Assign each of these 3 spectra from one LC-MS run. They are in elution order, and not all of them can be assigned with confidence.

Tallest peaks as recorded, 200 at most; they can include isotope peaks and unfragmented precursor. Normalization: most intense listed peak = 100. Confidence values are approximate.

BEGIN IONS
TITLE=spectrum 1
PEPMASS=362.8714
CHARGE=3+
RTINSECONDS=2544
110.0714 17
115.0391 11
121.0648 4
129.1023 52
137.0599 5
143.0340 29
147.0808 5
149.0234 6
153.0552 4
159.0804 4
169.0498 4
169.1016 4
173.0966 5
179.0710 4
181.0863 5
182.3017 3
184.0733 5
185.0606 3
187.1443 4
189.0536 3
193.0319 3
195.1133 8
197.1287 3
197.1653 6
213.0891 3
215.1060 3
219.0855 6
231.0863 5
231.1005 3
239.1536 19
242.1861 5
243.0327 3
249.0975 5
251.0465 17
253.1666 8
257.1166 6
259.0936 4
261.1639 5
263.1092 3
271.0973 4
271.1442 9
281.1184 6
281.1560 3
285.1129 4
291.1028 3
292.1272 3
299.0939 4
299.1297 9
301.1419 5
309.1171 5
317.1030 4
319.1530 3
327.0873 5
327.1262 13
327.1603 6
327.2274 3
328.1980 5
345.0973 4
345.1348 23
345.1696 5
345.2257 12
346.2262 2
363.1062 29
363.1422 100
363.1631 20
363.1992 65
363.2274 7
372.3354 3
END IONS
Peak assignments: -
Ranked matches: unassigned
Observed mass: 1085.592 Da

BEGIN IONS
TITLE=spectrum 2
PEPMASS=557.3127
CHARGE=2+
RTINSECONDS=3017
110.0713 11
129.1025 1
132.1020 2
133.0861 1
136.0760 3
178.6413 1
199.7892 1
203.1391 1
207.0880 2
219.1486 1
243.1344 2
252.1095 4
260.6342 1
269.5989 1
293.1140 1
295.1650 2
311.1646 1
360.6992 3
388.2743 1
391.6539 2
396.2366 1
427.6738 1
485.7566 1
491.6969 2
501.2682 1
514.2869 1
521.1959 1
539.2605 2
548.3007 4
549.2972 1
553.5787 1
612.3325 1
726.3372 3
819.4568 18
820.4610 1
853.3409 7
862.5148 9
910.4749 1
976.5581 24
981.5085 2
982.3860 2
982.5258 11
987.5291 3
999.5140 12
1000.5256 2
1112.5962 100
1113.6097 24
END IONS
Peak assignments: 132.1020 (y1); 295.1650 (y2); 862.5148 (y7); 976.5581 (y8); 252.1095 (b2); 311.1646 (b5++); 360.6992 (b6++); 819.4568 (b7); 982.5258 (b8); 1113.6097 (prec); 110.0713 (immonium H); 136.0760 (immonium Y); 820.4610 (b7 isotope)
Ranked matches: {"HNVNRVVYI": "probable, 95%"}
Observed mass: 1112.611 Da

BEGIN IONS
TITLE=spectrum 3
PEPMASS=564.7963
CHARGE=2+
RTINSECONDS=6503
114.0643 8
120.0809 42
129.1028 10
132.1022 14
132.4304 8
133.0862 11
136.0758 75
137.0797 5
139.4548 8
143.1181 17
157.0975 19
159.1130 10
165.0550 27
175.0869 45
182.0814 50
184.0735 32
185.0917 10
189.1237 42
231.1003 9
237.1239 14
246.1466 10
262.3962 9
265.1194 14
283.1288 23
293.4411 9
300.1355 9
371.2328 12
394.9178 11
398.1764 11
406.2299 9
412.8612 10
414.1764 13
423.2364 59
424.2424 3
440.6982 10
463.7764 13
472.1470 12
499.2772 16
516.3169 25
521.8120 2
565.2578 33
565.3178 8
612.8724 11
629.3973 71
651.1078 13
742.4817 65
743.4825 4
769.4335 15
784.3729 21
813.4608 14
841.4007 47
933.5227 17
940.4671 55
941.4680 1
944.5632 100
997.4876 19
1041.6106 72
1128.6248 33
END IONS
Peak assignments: 132.1022 (y1); 189.1237 (y2); 414.1764 (b3); 784.3729 (b6); 841.4007 (b7); 940.4671 (b8); 997.4876 (b9); 120.0809 (immonium F); 941.4680 (b8 isotope)
Ranked matches: {"FHEWLAGVGL": "probable, 90%"}
Observed mass: 1127.578 Da

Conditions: Species sampled: Homo sapiens. Sample conditions: material: primary tumor tissue (colon); clinical group: colorectal adenocarcinoma; extract: HLA class I peptides (W6/32 immunoprecipitation). The peptides under study were measured in the absence of a protease digestion step. Run on Orbitrap Ascend.